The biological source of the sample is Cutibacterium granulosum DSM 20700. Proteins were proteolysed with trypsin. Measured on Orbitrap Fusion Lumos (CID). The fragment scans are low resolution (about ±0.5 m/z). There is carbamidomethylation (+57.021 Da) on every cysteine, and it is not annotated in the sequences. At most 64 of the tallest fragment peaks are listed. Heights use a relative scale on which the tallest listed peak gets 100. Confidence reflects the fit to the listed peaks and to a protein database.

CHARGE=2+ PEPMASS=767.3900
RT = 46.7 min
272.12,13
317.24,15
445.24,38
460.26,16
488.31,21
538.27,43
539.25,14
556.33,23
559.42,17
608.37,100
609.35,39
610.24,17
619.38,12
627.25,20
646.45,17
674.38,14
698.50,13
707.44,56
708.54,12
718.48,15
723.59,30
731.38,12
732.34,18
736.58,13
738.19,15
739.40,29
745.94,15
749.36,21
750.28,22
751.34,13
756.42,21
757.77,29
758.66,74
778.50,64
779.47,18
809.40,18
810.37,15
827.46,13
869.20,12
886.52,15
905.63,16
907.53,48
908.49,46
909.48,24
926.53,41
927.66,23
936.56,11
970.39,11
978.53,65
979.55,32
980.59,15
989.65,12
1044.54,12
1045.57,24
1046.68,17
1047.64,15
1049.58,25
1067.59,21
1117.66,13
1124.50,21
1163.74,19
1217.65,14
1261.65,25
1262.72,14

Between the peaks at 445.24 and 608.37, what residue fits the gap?
Measured gap 163.13 versus residue mass 163.06: a match to tyrosine (Y).

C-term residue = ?
Arginine, i.e. R.

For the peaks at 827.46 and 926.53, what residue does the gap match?
The interval measures 99.07 and matches valine (V), residue mass 99.07.

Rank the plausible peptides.
ELQNAAEAVYQAAR (confidence 0.99)

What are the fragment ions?
317.24: y_3
445.24: y_4
538.27: b_5-H2O
556.33: b_5
608.37: y_5
609.35: y_5 M+1
627.25: b_6
646.45: y_12(2+)
707.44: y_6
708.54: y_6 M+1
739.40: b_7-NH3
756.42: b_7
758.66: parent-H2O(2+)
778.50: y_7
779.47: y_7 M+1
809.40: b_8-H2O
827.46: b_8
907.53: y_8
926.53: b_9
927.66: b_9 M+1
978.53: y_9
979.55: y_9 M+1
1049.58: y_10
1163.74: y_11
1217.65: b_11

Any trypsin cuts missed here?
No site was missed.